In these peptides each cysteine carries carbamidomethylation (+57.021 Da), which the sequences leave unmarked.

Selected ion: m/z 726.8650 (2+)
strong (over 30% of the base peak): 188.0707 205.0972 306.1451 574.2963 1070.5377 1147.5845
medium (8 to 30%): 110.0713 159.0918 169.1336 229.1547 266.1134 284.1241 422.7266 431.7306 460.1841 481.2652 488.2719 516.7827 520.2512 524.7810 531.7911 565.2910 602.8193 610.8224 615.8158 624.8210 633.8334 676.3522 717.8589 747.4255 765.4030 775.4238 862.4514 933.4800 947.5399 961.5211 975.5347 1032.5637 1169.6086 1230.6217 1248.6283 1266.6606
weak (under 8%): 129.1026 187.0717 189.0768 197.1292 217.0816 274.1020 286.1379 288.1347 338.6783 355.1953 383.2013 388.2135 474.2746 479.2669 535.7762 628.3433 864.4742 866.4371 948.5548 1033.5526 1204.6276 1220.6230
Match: [Acetyl]-GSPVHRVSLGDTW (prob. 99%)
PTMs: acetylation on the N-terminus | Monoisotopic mass: 1451.7157 Da | Protein match: Peroxisomal acyl-coenzyme A oxidase 2 (ACOX2, Q99424) | Species: Homo sapiens | Residues whose order the peaks leave open: G1-S2
Peaks accounted for: b11 2+ = 574.2963, b11 = 1147.5845, y1 = 205.0972, y2 = 306.1451, y9 = 1070.5377, immonium W = 159.0918, b12 2+ = 624.8210, b8 2+ = 431.7306, y8 = 933.4800, y11 2+ = 633.8334, b12 = 1248.6283, precursor-H2O 2+ = 717.8589, b8 = 862.4514, b3 = 284.1241, b9 = 975.5347, b3-H2O = 266.1134, b6 = 676.3522, immonium H = 110.0713, y11 = 1266.6606, y10 = 1169.6086, b7 = 775.4238, b12-H2O 2+ = 615.8158, int PV-CO = 169.1336, b10 2+ = 516.7827, b11-H2O 2+ = 565.2910, b8-H2O 2+ = 422.7266, b10 = 1032.5637, a9 = 947.5399, y4-H2O = 460.1841, b12-H2O = 1230.6217, b5 = 520.2512, a7 = 747.4255, b9 2+ = 488.2719, y9 2+ = 535.7762, b9-H2O 2+ = 479.2669, b7 2+ = 388.2135, y2-H2O = 288.1347, int PV = 197.1292, b2 = 187.0717, int GDT = 274.1020, int DT = 217.0816, b6 2+ = 338.6783, int LGD = 286.1379

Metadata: The sample comes from Homo sapiens. Ion dissociation was performed by HCD.